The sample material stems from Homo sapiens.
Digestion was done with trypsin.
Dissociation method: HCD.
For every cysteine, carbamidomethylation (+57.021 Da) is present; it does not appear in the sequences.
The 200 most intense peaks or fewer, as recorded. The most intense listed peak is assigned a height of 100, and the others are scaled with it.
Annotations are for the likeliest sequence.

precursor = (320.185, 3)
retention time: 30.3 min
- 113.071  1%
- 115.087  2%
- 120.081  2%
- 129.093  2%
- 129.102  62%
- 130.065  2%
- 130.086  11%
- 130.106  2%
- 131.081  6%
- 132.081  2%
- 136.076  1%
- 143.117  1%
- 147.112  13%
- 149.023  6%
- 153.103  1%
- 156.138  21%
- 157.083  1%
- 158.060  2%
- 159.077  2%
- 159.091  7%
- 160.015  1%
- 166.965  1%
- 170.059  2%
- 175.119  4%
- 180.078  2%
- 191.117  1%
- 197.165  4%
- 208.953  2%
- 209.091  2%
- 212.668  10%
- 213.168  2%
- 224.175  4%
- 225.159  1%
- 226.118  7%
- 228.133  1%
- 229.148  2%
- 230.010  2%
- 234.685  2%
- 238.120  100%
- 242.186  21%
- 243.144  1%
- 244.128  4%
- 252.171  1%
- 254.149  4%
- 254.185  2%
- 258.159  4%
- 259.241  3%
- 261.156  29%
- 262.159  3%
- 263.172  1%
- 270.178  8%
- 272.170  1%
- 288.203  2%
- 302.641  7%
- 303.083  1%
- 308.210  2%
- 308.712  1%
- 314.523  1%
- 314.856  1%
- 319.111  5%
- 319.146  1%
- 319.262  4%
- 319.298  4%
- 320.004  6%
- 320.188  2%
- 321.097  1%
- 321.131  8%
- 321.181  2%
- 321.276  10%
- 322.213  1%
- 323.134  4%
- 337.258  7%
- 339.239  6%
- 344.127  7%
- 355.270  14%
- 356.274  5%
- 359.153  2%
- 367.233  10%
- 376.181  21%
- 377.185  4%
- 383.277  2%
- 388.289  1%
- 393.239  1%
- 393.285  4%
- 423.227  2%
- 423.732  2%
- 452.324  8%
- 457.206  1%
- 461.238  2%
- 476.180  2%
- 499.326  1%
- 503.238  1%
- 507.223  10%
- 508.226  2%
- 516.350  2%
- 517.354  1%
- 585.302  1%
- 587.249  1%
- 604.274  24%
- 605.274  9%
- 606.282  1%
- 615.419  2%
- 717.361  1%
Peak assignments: y1 +K 147.112; y2 +N 261.156; y2++ 131.081; y3 +D 376.181; y4 +M 507.223; y5 +P 604.274; y5++ 302.641; y6 +I 717.361; y7++ +K 423.227; b2 +LK 242.186; b3 +I 355.270; b4 +P 452.324; y1-H2O 129.102; y1-NH3 130.086; y2-H2O 243.144; y2-NH3 244.128; y3-NH3 359.153; y3-NH3++ 180.078; y5-NH3 587.249; b2-H2O 224.175; b2-NH3 225.159; b3-H2O 337.258; KIP internal 339.239; PMD internal 344.127; y1-H2O isotope 130.106; y2 isotope 262.159; b3 isotope 356.274; y3 isotope 377.185; y7++ isotope 423.732; y4 isotope 508.226; y5 isotope 605.274; y5 2nd isotope 606.282
Candidate sequences:
  LKIPMDNK (99%)
Calculated mass: 957.5317 Da
Intensity explained: 49%
Source protein: Zinc finger protein 771 (ZNF771, Q7L3S4)
Organism: Homo sapiens
Observed mass: 957.533 Da
Stretches of unproven order: none